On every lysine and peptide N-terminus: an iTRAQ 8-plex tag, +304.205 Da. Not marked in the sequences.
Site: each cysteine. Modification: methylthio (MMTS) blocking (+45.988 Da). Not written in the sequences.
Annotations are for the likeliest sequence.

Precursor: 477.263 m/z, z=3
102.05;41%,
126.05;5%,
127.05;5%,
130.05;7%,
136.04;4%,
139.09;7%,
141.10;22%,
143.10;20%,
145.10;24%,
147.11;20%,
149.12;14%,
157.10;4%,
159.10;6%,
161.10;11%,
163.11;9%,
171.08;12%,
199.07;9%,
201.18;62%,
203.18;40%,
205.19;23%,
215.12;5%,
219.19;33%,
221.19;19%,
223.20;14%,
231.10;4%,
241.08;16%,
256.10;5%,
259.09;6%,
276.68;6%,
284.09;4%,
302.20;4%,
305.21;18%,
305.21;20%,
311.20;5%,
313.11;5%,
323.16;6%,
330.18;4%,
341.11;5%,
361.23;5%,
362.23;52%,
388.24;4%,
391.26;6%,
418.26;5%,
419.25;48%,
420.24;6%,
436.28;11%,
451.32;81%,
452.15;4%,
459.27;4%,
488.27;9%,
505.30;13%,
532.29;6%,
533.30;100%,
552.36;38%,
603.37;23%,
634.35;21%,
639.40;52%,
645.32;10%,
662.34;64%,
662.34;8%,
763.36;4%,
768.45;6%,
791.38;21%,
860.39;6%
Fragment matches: [(451.32, "y1+ +K"), (552.36, "y2+ +T"), (276.68, "y2++"), (639.40, "y3+ +S"), (768.45, "y4+ +E"), (362.23, "b1+ +G"), (419.25, "b2+ +G"), (533.30, "b3+ +N"), (662.34, "b4+ +E"), (791.38, "b5+ +E"), (311.20, "y3-H2O++"), (645.32, "b4-NH3+"), (860.39, "b6-H2O+"), (391.26, "a2+"), (505.30, "a3+"), (634.35, "a4+"), (102.05, "immonium E"), (305.21, "cleaved tag")]
Putative peptide: GGNEESTK 99%
Elemental formula: C45[13C]14H100N16[15N]2O22
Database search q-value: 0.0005
Protein match: Superoxide dismutase [Cu-Zn] (SOD1, P00441)
Protein positions: 130-137
Organism: Homo sapiens
Measured neutral mass: 1428.767 Da

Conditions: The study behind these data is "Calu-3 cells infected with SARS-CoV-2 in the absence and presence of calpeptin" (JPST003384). The sample comes from Homo sapiens. Sample details: strain: Calu-3; material: cells. Digestion was done with trypsin. Tandem mass spectra were obtained on TripleTOF 5600.